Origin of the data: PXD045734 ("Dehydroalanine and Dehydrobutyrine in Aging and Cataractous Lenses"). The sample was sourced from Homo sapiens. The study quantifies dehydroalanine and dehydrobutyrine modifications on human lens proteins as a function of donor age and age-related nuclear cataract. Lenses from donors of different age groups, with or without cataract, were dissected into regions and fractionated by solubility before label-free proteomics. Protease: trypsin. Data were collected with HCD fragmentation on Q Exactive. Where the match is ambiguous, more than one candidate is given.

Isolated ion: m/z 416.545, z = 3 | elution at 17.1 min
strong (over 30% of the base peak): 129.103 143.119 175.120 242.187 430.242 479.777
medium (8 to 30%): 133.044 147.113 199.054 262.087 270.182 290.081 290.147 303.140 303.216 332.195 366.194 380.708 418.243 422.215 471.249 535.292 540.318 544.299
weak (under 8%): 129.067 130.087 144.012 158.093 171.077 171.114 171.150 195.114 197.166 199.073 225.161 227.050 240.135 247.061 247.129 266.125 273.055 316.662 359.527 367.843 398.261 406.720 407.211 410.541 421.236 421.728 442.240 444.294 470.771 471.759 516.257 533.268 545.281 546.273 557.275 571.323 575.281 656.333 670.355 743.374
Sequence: C[+57.0215]EVVARN[+0.9840]DRK
Assignment confidence: 99%
Modified residues: carbamidomethylation on C1 and deamidation on N7
Chemical formula: C49H86N18O18S
Cleavages seen: 8 of 9
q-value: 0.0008
Source protein: Junctional adhesion molecule C (JAM3, Q9BX67)
Taxon: Homo sapiens
Order not shown by the fragments: A5-R6
Peak assignments: 129.103 [y1-H2O+], 130.087 [y1-NH3+], 133.044 [a1+], 147.113 [y1+], 262.087 [a2+], 270.182 [int VVA], 290.081 [b2+], 303.216 [y2+], 380.708 [y6++], 410.541 [prec-H2O+++], 418.243 [y3+], 421.236 [y7-H2O++], 421.728 [y7-NH3++], 430.242 [y7++], 442.240 [int VARN[+0.9840]], 470.771 [y8-H2O++], 479.777 [y8++], 533.268 [y4+], 535.292 [y9-H2O++], 544.299 [y9++]